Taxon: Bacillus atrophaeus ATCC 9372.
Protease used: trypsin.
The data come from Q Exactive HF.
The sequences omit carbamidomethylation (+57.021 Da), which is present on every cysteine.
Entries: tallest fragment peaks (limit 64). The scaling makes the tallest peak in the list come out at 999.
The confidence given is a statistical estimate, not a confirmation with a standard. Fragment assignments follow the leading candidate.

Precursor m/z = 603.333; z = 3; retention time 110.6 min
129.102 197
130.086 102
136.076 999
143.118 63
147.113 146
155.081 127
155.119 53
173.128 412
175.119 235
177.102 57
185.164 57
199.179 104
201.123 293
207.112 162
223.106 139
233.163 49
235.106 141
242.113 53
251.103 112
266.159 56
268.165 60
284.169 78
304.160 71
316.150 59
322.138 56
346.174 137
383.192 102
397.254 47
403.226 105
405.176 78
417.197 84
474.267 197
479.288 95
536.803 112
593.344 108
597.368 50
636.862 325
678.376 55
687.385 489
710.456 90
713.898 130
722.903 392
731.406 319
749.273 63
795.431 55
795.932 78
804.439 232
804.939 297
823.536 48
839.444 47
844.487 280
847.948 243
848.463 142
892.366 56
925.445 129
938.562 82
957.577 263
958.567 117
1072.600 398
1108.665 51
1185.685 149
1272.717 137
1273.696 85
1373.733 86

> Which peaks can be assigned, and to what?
[(175.12, "y1"), (304.16, "y2"), (403.23, "y3"), (474.27, "y4"), (731.41, "y6"), (844.49, "y7"), (957.58, "y8"), (479.29, "y8(2+)"), (1072.60, "y9"), (536.80, "y9(2+)"), (1185.69, "y10"), (593.34, "y10(2+)"), (1272.72, "y11"), (636.86, "y11(2+)"), (687.39, "y12(2+)"), (722.90, "y13(2+)"), (804.44, "y14(2+)"), (847.95, "y15(2+)"), (201.12, "b2"), (678.38, "y12-H2O(2+)"), (713.90, "y13-H2O(2+)"), (795.43, "y14-H2O(2+)"), (795.93, "y14-NH3(2+)"), (839.44, "y15-NH3(2+)"), (346.17, "b3-H2O"), (173.13, "a2"), (207.11, "int. YA-CO"), (223.11, "int. SY-CO"), (235.11, "int. YA"), (251.10, "int. SY"), (316.15, "int. SLD"), (322.14, "int. SYA"), (417.20, "int. TSLD"), (136.08, "imm Y"), (804.94, "y14(2+) isotope")]

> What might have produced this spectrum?
LSYATSLDLLEKAVER
Chance of being right: 0.99
Close rivals: none

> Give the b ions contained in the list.
b2.

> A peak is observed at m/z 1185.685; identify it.
The ion y10 gives the peak at m/z 1185.685; it corresponds to the last 10 residues (LDLLEKAVER), charge 1+.

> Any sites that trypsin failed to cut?
missed=1; after K12.

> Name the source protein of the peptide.
Aminotransferase (BATR1942_09045, A0ABM5LXR9), residues 369 to 384.